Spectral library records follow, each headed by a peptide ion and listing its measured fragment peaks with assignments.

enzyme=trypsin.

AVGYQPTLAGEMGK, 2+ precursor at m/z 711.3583
101.071 (4.8) <immonium Q>, 110.072 (8.2), 126.911 (3.1), 129.103 (13.4) <y1-H2O>, 133.578 (3.2)
134.993 (31.0), 136.076 (39.9) <immonium Y>, 143.118 (41.7) <a2>, 147.113 (6.6) <y1>, 159.113 (3.9)
171.113 (13.0) <b2>, 181.498 (3.5), 193.096 (38.7) <GY-CO internal>, 204.133 (4.8) <y2>, 210.025 (7.5)
221.091 (12.9) <GY internal>, 228.135 (21.2) <b3>, 292.130 (13.1) <YQ internal>, 335.176 (6.8) <y3>, 349.149 (6.7) <GYQ internal>
363.202 (21.7) <a4>, 391.197 (6.5) <b4>, 408.223 (7.9), 420.187 (8.1), 521.239 (15.8) <y5>
577.869 (4.1), 592.273 (19.6) <y6>, 643.339 (13.9), 661.947 (4.0), 806.407 (6.0) <y8>
903.458 (100.0) <y9>, 922.497 (11.5), 923.484 (7.8), 1014.493 (6.1) <y10-NH3>, 1031.509 (5.6) <y10>
1101.606 (6.5), 1251.585 (7.9) <y12>
Posterior probability: 99%